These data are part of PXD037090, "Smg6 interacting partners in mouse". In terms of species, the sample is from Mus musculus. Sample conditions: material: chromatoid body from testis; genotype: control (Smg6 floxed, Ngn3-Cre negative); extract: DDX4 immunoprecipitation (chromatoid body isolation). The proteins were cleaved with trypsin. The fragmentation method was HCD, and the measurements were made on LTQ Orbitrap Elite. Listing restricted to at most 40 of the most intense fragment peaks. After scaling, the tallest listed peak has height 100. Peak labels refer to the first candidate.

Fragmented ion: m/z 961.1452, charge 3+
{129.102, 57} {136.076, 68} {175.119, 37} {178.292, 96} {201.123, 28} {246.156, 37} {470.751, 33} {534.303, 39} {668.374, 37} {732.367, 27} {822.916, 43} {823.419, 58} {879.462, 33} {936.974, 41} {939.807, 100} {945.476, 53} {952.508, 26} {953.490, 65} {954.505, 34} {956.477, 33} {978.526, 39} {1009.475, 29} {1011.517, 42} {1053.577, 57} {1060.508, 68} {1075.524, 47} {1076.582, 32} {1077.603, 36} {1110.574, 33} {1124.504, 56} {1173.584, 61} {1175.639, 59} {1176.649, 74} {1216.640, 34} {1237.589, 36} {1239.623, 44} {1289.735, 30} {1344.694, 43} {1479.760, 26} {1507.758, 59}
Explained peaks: 939.807: precursor-CH4SO^3, 1060.508: y(9)-CH4SO, 136.076: imm. Y, 1173.584: y(10)-CH4SO, 1507.758: b(12), 823.419: b(13)^2 M+1, 1053.577: b(9), 1124.504: y(9), 945.476: y(8)-CH4SO, 1075.524: b(17)^2, 1344.694: b(11), 822.916: b(13)^2, 936.974: b(15)^2, 668.374: y(6)-CH4SO, 175.119: y(1), 246.156: y(2), 1237.589: y(10), 1216.640: b(10), 470.751: b(8)^2, 879.462: b(14)^2, 1009.475: y(8), 732.367: y(6)
Candidate sequences:
1. LTSRPQWALYQYHIDYNPLM(ox)EAR [98%]
Formula: C131H193N35O37S | Calculated monoisotopic mass: 2880.4017 Da | Error: +4.2 ppm | Bond coverage: 11 of 22 | Source protein: Piwi-like protein 1 (Piwil1, Q9JMB7) | Protein positions: 122-144 | Organism: Mus musculus | Measured neutral mass: 2880.414 Da